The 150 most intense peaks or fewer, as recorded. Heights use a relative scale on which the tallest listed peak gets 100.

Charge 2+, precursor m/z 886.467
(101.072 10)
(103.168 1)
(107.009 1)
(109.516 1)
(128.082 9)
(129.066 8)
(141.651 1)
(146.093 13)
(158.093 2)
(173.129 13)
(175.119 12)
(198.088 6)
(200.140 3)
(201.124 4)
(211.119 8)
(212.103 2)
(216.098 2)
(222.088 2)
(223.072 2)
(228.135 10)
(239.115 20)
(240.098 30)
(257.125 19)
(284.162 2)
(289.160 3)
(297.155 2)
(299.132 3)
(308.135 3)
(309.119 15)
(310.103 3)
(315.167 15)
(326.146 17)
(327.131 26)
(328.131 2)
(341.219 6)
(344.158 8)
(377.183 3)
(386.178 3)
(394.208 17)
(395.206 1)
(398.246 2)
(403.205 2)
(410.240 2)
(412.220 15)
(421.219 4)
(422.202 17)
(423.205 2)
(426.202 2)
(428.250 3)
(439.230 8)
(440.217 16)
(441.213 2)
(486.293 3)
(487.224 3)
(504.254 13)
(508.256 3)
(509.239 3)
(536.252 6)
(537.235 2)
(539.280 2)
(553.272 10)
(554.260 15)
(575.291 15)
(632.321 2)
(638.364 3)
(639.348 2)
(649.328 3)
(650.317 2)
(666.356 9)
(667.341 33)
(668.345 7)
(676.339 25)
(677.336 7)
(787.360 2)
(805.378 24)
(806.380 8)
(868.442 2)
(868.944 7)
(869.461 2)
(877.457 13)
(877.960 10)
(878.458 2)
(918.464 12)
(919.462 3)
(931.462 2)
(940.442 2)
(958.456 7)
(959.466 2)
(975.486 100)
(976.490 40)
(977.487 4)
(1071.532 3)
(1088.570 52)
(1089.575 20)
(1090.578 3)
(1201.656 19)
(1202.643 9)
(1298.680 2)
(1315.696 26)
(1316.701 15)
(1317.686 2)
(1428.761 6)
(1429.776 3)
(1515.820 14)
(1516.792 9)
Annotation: 175.119 -> y1 | 289.160 -> y2 | 403.205 -> y3 | 504.254 -> y4 | 575.291 -> y5 | 676.339 -> y6 | 805.378 -> y7 | 918.464 -> y8 | 975.486 -> y9 | 1088.570 -> y10 | 1201.656 -> y11 | 1315.696 -> y12 | 1515.820 -> y14 | 257.125 -> b2 | 344.158 -> b3 | 158.093 -> y1-NH3 | 386.178 -> y3-NH3 | 487.224 -> y4-NH3 | 787.360 -> y7-H2O | 958.456 -> y9-NH3 | 1071.532 -> y10-NH3 | 1298.680 -> y12-NH3 | 239.115 -> b2-H2O | 240.098 -> b2-NH3 | 326.146 -> b3-H2O | 327.131 -> b3-NH3 | 439.230 -> b4-H2O | 440.217 -> b4-NH3 | 553.272 -> b5-H2O | 554.260 -> b5-NH3 | 666.356 -> b6-H2O | 667.341 -> b6-NH3 | 101.072 -> a1 | 877.457 -> p-H2O^2 | 173.129 -> int SI-CO | 198.088 -> int QS-H2O | 200.140 -> int IN-CO | 201.124 -> int SI | 216.098 -> int QS | 228.135 -> int IN | 297.155 -> int SIN-H2O | 315.167 -> int SIN | 341.219 -> int INL | 428.250 -> int SINL | 328.131 -> b3-NH3 13C | 668.345 -> b6-NH3 13C | 677.336 -> y6 13C | 806.380 -> y7 13C | 877.960 -> p-H2O^2 13C | 878.458 -> p-H2O^2 13C2 | 919.462 -> y8 13C | 959.466 -> y9-NH3 13C | 976.490 -> y9 13C | 977.487 -> y9 13C2 | 1089.575 -> y10 13C | 1090.578 -> y10 13C2 | 1316.701 -> y12 13C
Suggested sequence: QQSINLLGLETATNNR (confidence 0.99)
Modifications: none | Calculated monoisotopic mass: 1770.9224 Da | Intensity explained: 78% | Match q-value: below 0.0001

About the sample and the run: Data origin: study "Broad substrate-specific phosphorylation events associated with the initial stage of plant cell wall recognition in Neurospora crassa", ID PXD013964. Origin (species): Neurospora crassa. Conditions of this sample: strain: FGSC 2489; genotype: wild type; medium: Vogel's salts, pre-grown on 2% sucrose; treatment: cellobiose; dose: 0.5%; time: 2 minute. Protein digestion was performed with trypsin. Mass spectrometer: Q Exactive.